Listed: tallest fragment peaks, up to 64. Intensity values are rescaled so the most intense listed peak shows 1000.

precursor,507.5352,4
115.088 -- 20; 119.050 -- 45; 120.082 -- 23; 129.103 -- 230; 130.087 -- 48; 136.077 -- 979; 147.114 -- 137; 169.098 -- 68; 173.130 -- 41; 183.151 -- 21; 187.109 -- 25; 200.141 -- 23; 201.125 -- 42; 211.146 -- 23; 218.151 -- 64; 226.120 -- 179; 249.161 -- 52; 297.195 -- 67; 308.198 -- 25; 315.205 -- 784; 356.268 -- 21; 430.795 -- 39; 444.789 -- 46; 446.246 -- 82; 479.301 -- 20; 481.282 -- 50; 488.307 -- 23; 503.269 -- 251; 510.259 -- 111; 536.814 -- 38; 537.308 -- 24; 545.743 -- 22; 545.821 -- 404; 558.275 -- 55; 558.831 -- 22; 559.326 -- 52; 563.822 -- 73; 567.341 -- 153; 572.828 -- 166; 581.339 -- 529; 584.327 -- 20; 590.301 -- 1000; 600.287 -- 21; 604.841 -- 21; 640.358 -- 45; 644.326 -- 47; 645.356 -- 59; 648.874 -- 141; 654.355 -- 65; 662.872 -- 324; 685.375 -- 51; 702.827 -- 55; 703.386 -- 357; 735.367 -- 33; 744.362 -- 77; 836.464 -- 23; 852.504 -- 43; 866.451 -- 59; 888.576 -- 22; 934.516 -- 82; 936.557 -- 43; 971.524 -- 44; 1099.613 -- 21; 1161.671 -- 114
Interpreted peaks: y(1) (147.114), y(2) (218.151), y(3) (315.205), y(4) (446.246), y(5) (503.269), y(6) (590.301), y(7) (703.386), y(8) (866.451), b(3) (356.268), b(8) (888.576), b(8)²⁺ (444.789), b(9)²⁺ (488.307), b(10)²⁺ (545.821), b(11) (1161.671), b(11)²⁺ (581.339), b(12)²⁺ (662.872), y(1)-H2O (129.103), y(1)-NH3 (130.087), y(2)-H2O (200.141), y(2)-NH3 (201.125), y(3)-H2O (297.195), y(7)-H2O (685.375), b(2)-NH3 (211.146), b(9)-H2O²⁺ (479.301), b(10)-H2O²⁺ (536.814), b(10)-NH3²⁺ (537.308), b(11)-NH3²⁺ (572.828), b(12)-NH3²⁺ (654.355), internal PA (169.098), internal PQ (226.120), internal PPL (308.198), internal PPLSD (510.259), immonium Y (136.077)
Best hit: KVKPQPPLSDAYLSGMPAK, probability 99%
Elemental formula: C92H151N23O26S
Calculated monoisotopic mass: 2026.0921 Da
Error: +9.6 ppm
Intensity explained: 81%
Cleavages seen: 12 of 18
Protein's organism: Homo sapiens
Stretches of unproven order: K1-K3, P4-L8

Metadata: Material from Homo sapiens was analysed. The digesting enzyme was trypsin. Fragmented using HCD.